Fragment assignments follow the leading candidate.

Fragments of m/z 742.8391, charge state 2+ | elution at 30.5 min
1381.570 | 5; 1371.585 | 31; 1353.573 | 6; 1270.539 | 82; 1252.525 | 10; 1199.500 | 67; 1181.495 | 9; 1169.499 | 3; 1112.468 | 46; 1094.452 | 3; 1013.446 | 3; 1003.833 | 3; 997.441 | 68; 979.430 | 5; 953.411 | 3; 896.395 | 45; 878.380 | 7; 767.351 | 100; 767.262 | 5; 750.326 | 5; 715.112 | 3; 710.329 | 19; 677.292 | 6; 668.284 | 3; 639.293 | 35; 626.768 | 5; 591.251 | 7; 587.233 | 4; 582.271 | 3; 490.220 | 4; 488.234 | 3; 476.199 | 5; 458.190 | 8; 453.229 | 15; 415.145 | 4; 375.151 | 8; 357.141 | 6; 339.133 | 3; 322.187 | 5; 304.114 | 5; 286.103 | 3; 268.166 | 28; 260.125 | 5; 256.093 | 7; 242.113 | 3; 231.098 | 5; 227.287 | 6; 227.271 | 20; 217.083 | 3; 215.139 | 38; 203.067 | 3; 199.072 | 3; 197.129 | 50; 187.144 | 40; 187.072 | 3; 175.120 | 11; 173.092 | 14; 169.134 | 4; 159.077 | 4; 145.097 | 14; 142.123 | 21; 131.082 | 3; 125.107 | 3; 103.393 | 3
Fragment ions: {"y1 +R": 175.120, "y2 +F": 322.187, "y3 +M": 453.229, "y4 +E": 582.271, "y5 +G": 639.293, "y6 +A": 710.329, "y7 +G": 767.351, "y8 +E": 896.395, "y9 +T": 997.441, "y10 +D": 1112.468, "y11 +S": 1199.500, "y12 +A": 1270.539, "y13 +T": 1371.585, "b2 +IT": 215.139, "b5 +ASD": 488.234, "y7-NH3": 750.326, "y8-H2O": 878.380, "y9-H2O": 979.430, "y9-H2O^2": 490.220, "y10-H2O": 1094.452, "y11-H2O": 1181.495, "y11-H2O^2": 591.251, "y12-H2O": 1252.525, "y12-H2O^2": 626.768, "y13-H2O": 1353.573, "y13-H2O^2": 677.292, "b2-H2O": 197.129, "b3-H2O": 268.166, "a2": 187.144, "internal AS-CO": 131.082, "internal TA-CO": 145.097, "internal AS": 159.077, "internal TA": 173.092, "internal EG": 187.072, "internal DT-H2O": 199.072, "internal SD": 203.067, "internal DT": 217.083, "internal TE": 231.098, "internal TAS-H2O": 242.113, "internal TAS": 260.125, "internal SDT-H2O": 286.103, "internal SDT": 304.114, "internal TASD": 375.151}
Proposed peptide: ITASDTEGAGEMFR
Estimated confidence: very high
Modified residues: none; Chemical formula: C61H97N17O24S; Theoretical neutral mass: 1483.6613 Da; Precursor mass error: +1.6 ppm; Backbone bonds with an ion: 13 of 13; Precursor neutral mass: 1483.664 Da; Order not fixed by the main ion series: none

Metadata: The protease here was trypsin. The spectra were recorded with HCD fragmentation.